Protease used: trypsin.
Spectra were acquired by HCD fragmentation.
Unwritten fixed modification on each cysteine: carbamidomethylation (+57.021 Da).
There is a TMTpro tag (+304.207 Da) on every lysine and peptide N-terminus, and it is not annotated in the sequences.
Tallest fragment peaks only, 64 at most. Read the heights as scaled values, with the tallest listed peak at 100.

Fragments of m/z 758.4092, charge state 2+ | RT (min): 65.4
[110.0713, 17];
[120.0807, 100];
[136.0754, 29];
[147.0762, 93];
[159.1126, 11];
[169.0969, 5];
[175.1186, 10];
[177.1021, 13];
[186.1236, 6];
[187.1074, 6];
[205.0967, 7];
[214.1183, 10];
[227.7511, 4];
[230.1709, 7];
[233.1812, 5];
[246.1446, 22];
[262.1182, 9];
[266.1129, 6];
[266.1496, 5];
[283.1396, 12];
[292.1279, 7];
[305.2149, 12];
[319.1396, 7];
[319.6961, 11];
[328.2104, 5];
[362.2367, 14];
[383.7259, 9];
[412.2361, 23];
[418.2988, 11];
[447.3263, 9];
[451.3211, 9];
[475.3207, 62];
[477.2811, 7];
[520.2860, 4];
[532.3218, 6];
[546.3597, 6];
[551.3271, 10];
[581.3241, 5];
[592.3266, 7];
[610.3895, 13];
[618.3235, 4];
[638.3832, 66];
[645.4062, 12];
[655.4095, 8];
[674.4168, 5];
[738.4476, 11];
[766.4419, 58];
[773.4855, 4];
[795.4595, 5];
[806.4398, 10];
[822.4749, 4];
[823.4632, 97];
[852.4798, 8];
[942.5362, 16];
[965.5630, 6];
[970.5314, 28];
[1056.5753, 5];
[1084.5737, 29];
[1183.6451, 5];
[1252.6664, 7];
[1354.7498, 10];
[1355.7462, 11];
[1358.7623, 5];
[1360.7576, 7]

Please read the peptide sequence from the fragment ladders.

The precursor m/z of 758.4092 at charge 2+ translates to a neutral mass of 1514.804 Da.

b ladder, starting at 1.007 for a proton, read from the N-terminus:
b1 362.2367: +361.2294 = G with the terminal +304.21
b2 475.3207: +113.0840 = L/I
b3 638.3832: +163.0625 = Y
b4 766.4419: +128.0587 = Q
b5 823.4632: +57.0213 = G
b6 970.5314: +147.0682 = F
b7 1084.5737: +114.0423 = N
b8 1183.6451: +99.0714 = V
From the last b ion to the whole peptide (MH+ - H2O): 314.16 = a gap that may be Q + W (this step gives no order)

Together the steps give GLYQGFNV[314.16], with each open stretch written as its mass. Mass does not tell L from I, so L stands for either.

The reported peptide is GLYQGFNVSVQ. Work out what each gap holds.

314.16: SVQ, 314.159 by calculation
Its calculated mass is 1514.805 Da, and the precursor gives 1514.804.

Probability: 0.99
Peak assignments: [(120.08, "F immonium"), (136.08, "Y immonium"), (147.08, "y1"), (159.11, "int. VS-CO"), (169.10, "int. VS-H2O"), (177.10, "int. GF-CO"), (186.12, "int. NV-CO"), (187.11, "int. VS"), (205.10, "int. GF"), (214.12, "int. NV"), (246.14, "y2"), (262.12, "int. FN"), (292.13, "int. YQ"), (305.21, "intact tag"), (319.14, "int. GFN"), (362.24, "b1"), (447.33, "a2"), (475.32, "b2"), (610.39, "a3"), (638.38, "b3"), (738.45, "a4"), (766.44, "b4"), (806.44, "b5-NH3"), (823.46, "b5"), (942.54, "a6"), (970.53, "b6"), (1056.58, "a7"), (1084.57, "b7"), (1183.65, "b8"), (1252.67, "b9-H2O")]